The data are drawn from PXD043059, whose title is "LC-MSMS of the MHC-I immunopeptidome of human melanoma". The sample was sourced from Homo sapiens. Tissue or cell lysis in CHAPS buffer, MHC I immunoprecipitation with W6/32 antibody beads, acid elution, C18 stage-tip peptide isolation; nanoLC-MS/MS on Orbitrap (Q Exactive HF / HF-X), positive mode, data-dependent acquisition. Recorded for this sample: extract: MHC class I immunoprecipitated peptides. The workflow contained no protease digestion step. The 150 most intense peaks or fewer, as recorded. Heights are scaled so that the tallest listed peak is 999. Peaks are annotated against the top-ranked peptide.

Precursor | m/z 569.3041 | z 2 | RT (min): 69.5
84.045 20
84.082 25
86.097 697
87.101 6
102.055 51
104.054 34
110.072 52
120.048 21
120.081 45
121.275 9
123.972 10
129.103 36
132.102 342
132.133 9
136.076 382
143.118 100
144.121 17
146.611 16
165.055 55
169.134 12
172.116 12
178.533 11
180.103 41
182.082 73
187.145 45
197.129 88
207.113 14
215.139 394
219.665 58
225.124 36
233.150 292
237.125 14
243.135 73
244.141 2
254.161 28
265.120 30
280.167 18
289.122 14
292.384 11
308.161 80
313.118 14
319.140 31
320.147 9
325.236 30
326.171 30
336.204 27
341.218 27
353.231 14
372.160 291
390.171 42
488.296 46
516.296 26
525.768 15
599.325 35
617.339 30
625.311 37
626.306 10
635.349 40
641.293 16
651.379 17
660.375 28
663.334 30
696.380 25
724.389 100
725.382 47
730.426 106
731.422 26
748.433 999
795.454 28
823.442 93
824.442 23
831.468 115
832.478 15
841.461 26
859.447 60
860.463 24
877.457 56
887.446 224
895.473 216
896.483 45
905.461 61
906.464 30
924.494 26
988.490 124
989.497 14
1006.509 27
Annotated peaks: 132.102 (y1 +L) | 233.150 (y2 +T) | 651.379 (y5 +RVY) | 748.433 (y6 +P) | 895.473 (y7 +M(+15.99)) | 243.135 (b2 +EL) | 390.171 (b3 +M(+15.99)) | 905.461 (b7) | 1006.509 (b8 +T) | 730.426 (y6-H2O) | 877.457 (y7-H2O) | 225.124 (b2-H2O) | 326.171 (b3-CH4SO) | 372.160 (b3-H2O) | 625.311 (b5-H2O) | 724.389 (b6-H2O) | 841.461 (b7-CH4SO) | 887.446 (b7-H2O) | 988.490 (b8-H2O) | 102.055 (a1) | 215.139 (a2) | 237.125 (internal YT-CO) | 254.161 (internal PR) | 265.120 (internal YT) | 353.231 (internal PRV) | 516.296 (internal PRVY) | 617.339 (internal PRVYT) | 84.045 (E-H2O immonium) | 86.097 (L/I immonium) | 104.054 (M immonium) | 136.076 (Y immonium) | 87.101 (L/I immonium isotope) | 244.141 (b2 isotope) | 896.483 (y7 isotope) | 906.464 (b7 isotope) | 989.497 (b8-H2O isotope)
Peptide: ELM(+15.99)PRVYTL [0.99]
Mods: oxidation on M3 | Formula: C51H84N12O15S | Calculated monoisotopic mass: 1136.5900 Da | Mass error: +3.2 ppm | Protein match: Protocadherin Fat 1 (FAT1, Q14517) | Residues: 528-536 | Observed mass: 1136.594 Da | Order not shown by the fragments: E1-L2, R5-Y7